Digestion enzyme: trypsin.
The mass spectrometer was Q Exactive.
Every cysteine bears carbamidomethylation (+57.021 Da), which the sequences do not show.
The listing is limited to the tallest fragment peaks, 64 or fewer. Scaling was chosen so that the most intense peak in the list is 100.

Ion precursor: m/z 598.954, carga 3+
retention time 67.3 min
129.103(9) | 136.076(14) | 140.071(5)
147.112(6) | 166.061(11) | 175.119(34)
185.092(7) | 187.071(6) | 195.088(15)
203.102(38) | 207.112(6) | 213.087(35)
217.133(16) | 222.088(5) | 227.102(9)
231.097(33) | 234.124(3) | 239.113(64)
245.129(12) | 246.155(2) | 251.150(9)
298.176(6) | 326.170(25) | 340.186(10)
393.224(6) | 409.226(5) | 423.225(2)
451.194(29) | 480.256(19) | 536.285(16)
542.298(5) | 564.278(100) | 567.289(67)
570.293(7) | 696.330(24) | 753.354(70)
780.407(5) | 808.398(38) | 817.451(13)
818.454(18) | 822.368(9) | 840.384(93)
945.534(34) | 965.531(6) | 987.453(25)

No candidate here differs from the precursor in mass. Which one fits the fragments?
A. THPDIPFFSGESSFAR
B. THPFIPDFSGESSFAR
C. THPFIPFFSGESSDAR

A: THPDIPFFSGESSFAR. Matched ions (b and y): 13 for A, 11 for B and 3 for C.

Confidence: near certain, 99%
Fragment ions: 175.12 is y1; 185.09 is internal PD-CO; 187.07 is internal GE; 213.09 is internal PD; 217.13 is internal PF-CO; 239.11 is b2; 245.13 is internal PF; 246.16 is y2; 326.17 is internal PDI; 393.22 is y3; 423.23 is internal PDIP; 451.19 is b4; 480.26 is y4; 536.29 is a5; 564.28 is b5; 567.29 is y5; 570.29 is internal PDIPF; 696.33 is y6; 753.35 is y7; 780.41 is a7; 808.40 is b7; 822.37 is y8-H2O; 840.38 is y8; 987.45 is y9